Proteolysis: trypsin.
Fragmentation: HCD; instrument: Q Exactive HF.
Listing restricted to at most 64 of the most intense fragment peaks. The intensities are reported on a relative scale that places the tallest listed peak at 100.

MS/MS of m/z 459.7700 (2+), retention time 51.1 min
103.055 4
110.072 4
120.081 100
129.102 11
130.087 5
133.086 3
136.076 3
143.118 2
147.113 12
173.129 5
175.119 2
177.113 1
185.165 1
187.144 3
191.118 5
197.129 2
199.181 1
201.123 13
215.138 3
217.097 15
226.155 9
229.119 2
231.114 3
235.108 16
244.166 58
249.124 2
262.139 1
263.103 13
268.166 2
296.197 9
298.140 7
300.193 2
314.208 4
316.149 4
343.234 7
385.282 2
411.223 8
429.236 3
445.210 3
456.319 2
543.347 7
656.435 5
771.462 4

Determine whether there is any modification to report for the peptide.
Nope.

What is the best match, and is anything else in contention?
FDISIVPK, probability 99%

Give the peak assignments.
imm(F) = 120.081, y2 = 244.166, a2 = 235.108, b2 = 263.103, int IS = 201.123, y1 = 147.113, y1-H2O = 129.102, y2-H2O = 226.155, int ISI-H2O = 296.197, y3 = 343.234, y5 = 543.347, int DIS-H2O = 298.140, y6 = 656.435, int IS-CO = 173.129, y1-NH3 = 130.087, int DIS = 316.149, y7 = 771.462, int ISI = 314.208, b4-H2O = 445.210, int DISI = 429.236, int SIV = 300.193, y4 = 456.319, int DI = 229.119, int VP = 197.129